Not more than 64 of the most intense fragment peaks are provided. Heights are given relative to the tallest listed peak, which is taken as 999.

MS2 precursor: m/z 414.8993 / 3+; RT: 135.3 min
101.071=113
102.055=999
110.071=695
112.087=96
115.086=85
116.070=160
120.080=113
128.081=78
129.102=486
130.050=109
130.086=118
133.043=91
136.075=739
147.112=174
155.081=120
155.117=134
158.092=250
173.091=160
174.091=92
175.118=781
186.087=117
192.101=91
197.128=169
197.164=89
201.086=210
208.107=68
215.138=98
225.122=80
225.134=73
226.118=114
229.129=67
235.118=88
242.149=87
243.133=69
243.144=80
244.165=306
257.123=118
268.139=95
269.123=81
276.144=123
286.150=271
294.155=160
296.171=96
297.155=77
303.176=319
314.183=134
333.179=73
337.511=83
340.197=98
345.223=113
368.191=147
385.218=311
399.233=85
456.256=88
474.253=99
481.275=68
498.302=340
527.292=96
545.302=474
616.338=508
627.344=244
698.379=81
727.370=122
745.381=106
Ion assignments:
175.12: y1 +R
303.18: y2 +Q
545.30: y4 +EL
616.34: y5 +A
745.38: y6 +E
243.14: b2 +KN
314.18: b3 +A
385.22: b4 +A
498.30: b5 +L
627.34: b6 +E
698.38: b7 +A
158.09: y1-NH3
286.15: y2-NH3
399.23: y3-NH3
527.29: y4-H2O
727.37: y6-H2O
225.13: b2-H2O
226.12: b2-NH3
296.17: b3-H2O
297.16: b3-NH3
368.19: b4-NH3
481.28: b5-NH3
173.09: internal EA-CO
186.09: internal NA
201.09: internal EA
215.14: internal LE-CO
225.12: internal LE-H2O
242.15: internal LQ
243.13: internal LE
257.12: internal NAA
101.07: imm. Q
102.06: imm. E
112.09: imm. R-NH3
Match: KNAALEAELQR - 99%
PTMs: none
Explained intensity: 58%
Bonds covered: 8 of 10
Source protein: Major antigen (Bma-lfi-1.2, A0A4E9EQ38)
Protein's organism: Brugia malayi
Observed mass: 1241.676 Da

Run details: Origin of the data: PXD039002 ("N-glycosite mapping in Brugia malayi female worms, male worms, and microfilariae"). Source organism: Brugia malayi. Conditions of this sample: material: whole worms; time: adult male; treatment: PNGase F deglycosylation in 18O water; extract: total tryptic peptides (no enrichment). Digestion protease: trypsin. Instrument used: Q Exactive.